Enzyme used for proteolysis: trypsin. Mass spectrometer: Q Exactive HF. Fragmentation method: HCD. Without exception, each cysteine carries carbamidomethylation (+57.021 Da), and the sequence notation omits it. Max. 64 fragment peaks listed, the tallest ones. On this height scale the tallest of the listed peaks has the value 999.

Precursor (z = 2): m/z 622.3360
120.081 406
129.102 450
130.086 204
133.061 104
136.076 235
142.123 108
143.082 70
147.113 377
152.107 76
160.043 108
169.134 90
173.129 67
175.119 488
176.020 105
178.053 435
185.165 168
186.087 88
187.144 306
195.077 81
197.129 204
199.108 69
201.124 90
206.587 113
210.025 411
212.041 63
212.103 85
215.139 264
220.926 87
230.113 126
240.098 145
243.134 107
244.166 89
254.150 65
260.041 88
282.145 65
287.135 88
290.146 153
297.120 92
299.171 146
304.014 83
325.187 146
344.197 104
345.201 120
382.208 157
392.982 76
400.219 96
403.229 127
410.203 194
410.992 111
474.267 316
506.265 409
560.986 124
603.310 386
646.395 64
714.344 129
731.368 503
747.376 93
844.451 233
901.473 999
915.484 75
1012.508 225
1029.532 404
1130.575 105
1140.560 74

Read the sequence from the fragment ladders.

Taking the precursor at m/z 622.3360 with its charge of 2+, we get a neutral mass of 1242.657 Da.

y-ion series, C-terminus onward, starting at 19.018 (water plus a proton):
y1 175.119: +156.101 = R
y2 290.146: +115.027 = D
y3 403.229: +113.083 = L/I
y4 474.267: +71.038 = A
y5 603.310: +129.043 = E
y6 731.368: +128.058 = Q
y7 844.451: +113.083 = L/I
y8 901.473: +57.022 = G
y9 1029.532: +128.059 = Q
y10 1130.575: +101.043 = T
End of the y ladder to MH+: 113.09 = L/I

Stepping through the b ions from the N-terminus, beginning from a proton (1.007):
b2 215.139: +214.132 = a mass that would fit L/I + T
b4 400.219: +185.080 = a mass that would fit A + N, or G + Q

The match is LTQGLQEALDR (calculated mass 1242.657 Da). The mass differences alone cannot distinguish L from I.

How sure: almost certain
Identified fragments:
mz,ion
901.47,y8
731.37,y6
175.12,y1
506.27,y9-18^2
1029.53,y9
603.31,y5
474.27,y4
187.14,a2
215.14,b2
844.45,y7
1012.51,y9-17
197.13,b2-18
382.21,b4-18
290.15,y2
299.17,internal QGL
325.19,b3-18
714.34,y6-17
403.23,y3
230.11,internal TQ
1130.58,y10
400.22,b4
186.09,internal QG
287.14,internal TQG
212.10,internal TQ-18